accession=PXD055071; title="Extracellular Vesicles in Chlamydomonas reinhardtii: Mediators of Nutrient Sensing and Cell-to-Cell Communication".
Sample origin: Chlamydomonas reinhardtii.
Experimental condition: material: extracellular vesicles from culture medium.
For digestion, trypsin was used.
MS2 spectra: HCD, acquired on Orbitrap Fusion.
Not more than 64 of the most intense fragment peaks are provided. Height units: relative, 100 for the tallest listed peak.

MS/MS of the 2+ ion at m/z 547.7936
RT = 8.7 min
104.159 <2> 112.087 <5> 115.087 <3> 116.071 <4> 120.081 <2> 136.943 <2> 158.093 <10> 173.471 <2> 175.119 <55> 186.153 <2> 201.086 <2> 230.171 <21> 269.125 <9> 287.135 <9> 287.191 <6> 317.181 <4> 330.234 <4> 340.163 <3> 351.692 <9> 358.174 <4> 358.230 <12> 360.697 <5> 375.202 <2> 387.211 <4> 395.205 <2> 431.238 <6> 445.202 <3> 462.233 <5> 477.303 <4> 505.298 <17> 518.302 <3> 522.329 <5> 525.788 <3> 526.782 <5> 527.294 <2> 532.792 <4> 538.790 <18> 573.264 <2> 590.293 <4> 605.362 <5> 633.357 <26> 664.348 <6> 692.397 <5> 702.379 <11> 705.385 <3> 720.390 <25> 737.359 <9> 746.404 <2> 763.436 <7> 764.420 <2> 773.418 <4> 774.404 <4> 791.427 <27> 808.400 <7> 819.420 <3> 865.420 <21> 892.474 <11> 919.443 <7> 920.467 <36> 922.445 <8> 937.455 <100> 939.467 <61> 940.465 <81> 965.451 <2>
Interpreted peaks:
  112.09 imm. R-NH3
  120.08 imm. F
  158.09 y1-NH3
  175.12 y1
  201.09 internal AE
  230.17 intact tag
  287.14 y2-NH3
  287.19 b1
  330.23 a2
  358.17 y3-NH3
  358.23 b2
  375.20 y3
  445.20 y4-NH3
  462.23 y4
  477.30 a3
  505.30 b3
  538.79 precursor-H2O++
  573.26 y5-NH3
  590.29 y5
  605.36 a4
  633.36 b4
  692.40 a5
  702.38 b5-H2O
  720.39 b5
  737.36 y6
  763.44 a6
  773.42 b6-H2O
  774.40 b6-NH3
  791.43 b6
  808.40 y7
  892.47 a7
  920.47 b7
Peptide: (tmt)-GAFQSAER - very strong
Mods: a TMT 6/10/11-plex tag on the N-terminus | Molecular formula: C44[13C]4H76N13[15N]O15 | Calculated monoisotopic mass: 1093.5719 Da | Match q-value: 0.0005 | Protein's organism: Chlamydomonas reinhardtii | Residues the ladder does not order: none